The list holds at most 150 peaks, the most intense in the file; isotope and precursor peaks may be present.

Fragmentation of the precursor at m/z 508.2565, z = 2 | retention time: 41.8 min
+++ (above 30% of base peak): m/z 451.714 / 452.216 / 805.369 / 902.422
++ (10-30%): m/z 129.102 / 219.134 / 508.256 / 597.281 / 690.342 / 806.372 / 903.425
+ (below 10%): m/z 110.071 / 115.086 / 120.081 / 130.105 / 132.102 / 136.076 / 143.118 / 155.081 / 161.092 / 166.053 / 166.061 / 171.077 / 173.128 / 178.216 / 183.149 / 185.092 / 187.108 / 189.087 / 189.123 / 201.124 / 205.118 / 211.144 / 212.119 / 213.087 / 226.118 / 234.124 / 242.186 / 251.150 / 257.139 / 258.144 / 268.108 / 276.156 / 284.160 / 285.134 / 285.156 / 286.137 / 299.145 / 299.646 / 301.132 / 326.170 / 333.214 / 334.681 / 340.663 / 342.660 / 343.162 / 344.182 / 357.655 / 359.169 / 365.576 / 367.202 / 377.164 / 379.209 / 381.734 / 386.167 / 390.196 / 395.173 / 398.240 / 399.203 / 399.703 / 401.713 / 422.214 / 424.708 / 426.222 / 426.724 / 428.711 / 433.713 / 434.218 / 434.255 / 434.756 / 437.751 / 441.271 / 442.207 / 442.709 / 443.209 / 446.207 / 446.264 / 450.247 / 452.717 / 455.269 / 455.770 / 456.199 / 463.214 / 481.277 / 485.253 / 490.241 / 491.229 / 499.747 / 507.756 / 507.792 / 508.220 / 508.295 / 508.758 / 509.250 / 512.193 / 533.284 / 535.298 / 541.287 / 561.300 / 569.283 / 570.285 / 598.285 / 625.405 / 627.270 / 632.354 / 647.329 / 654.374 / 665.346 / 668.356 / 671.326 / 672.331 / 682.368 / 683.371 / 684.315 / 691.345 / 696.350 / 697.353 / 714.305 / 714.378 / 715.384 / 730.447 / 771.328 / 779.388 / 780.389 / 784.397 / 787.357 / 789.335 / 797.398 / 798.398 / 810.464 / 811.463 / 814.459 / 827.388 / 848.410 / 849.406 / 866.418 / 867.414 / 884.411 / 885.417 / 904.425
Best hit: LPDERESGL - firm
PTMs: none | Monoisotopic mass: 1014.4982 Da | Mass error: +0.3 ppm | Bonds covered: 7 of 8 | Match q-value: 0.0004 | Protein match: KH homology domain-containing protein 4 (KHDC4, Q7Z7F0) | Order taken from the database: R5-E6
Peak annotations: 132.102 (y1), 189.123 (y2), 276.156 (y3), 561.300 (y5), 690.342 (y6), 805.369 (y7), 902.422 (y8), 451.714 (y8^2), 211.144 (b2), 326.170 (b3), 827.388 (b7), 884.411 (b8), 442.709 (b8^2), 258.144 (y3-18), 672.331 (y6-18), 787.357 (y7-18), 183.149 (a2), 499.747 (prec-17^2), 508.256 (prec^2), 185.092 (PD-28 internal), 213.087 (PD internal), 627.270 (PDERE internal), 714.305 (PDERES internal), 443.209 (b8^2 13C), 452.216 (y8^2 13C), 452.717 (y8^2 13C2), 508.758 (prec^2 13C), 691.345 (y6 13C), 806.372 (y7 13C), 885.417 (b8 13C), 903.425 (y8 13C), 904.425 (y8 13C2)

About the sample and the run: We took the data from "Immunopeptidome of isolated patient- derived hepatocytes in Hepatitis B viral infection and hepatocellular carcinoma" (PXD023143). Taxon: Homo sapiens. The sample: extract: HLA-I bound peptides (immunoprecipitation). The peptides under study were measured in the absence of a protease digestion step. Which instrument and fragmentation? Orbitrap Fusion Lumos and HCD.